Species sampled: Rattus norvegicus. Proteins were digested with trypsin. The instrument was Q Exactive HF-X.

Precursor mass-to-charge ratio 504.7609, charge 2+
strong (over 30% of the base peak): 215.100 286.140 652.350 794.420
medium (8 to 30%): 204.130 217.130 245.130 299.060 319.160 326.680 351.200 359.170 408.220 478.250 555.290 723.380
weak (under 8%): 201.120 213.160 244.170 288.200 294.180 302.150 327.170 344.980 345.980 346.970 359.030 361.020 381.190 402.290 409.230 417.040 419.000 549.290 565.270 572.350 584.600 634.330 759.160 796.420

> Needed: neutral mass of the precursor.
1007.507 Da; that is (m/z − 1.00728) times 2.

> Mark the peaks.
215.100 = b2; 286.140 = b3; 294.180 = y2; 302.150 = int. PFG; 326.680 = y6++; 351.200 = y3; 359.170 = int. PFGG; 408.220 = y4; 555.290 = y5; 652.350 = y6; 723.380 = y7; 794.420 = y8

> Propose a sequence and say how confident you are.
DVAAPFGGFK (very high, 99%)

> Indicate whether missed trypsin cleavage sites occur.
There are none.

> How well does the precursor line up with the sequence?
From the calculated m/z, 504.7611, an error of -0.4 ppm follows.

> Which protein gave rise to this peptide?
Cytosolic 10-formyltetrahydrofolate dehydrogenase (Aldh1l1, P28037), residues 867 to 876 (not unique: other genes encoding it, 1).